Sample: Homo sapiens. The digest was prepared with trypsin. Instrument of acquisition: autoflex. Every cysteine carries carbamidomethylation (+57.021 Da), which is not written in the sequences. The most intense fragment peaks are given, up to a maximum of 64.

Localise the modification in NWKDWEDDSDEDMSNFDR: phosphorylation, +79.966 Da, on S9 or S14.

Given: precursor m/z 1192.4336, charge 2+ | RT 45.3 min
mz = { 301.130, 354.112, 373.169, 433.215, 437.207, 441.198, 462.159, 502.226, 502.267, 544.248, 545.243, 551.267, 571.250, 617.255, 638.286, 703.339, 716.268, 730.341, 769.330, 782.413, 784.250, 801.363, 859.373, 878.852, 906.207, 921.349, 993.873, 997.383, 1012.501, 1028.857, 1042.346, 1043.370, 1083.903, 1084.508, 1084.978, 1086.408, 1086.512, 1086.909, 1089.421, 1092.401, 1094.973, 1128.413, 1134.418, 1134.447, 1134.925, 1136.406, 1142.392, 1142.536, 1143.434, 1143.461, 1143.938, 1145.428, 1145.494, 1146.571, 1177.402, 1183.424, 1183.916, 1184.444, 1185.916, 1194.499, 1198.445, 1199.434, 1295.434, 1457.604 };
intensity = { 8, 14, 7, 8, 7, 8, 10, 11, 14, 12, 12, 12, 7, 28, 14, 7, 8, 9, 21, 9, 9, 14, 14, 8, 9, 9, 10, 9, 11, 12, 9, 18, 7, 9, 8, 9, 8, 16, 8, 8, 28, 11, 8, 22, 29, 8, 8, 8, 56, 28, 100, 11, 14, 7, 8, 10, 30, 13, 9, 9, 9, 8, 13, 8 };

The ion evidence from y5 at 638.286, y6 at 769.330 and y9 at 1128.413 matches a modified S9 and not a modification on S14. The modification is located at S9, i.e. NWKDWEDDS(ph)DEDMSNFDR.

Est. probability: 0.99
Fragment annotation: 437.207 is y3 +FDR | 551.267 is y4 +N | 638.286 is y5 +S | 769.330 is y6 +M | 1128.413 is y9 +DED | 1295.434 is y10 +S(ph) | 1042.346 is y16++ | 301.130 is b2 +NW | 544.248 is b4 +KD | 730.341 is b5 +W | 859.373 is b6 +E | 1089.421 is b8 +DD | 1086.408 is y17-H3PO4++ | 1143.434 is p-H3PO4++ | 1183.424 is p-H2O++ | 1183.916 is p-NH3++ | 1086.909 is y17-H3PO4++ 13C | 1143.938 is p-H3PO4++ 13C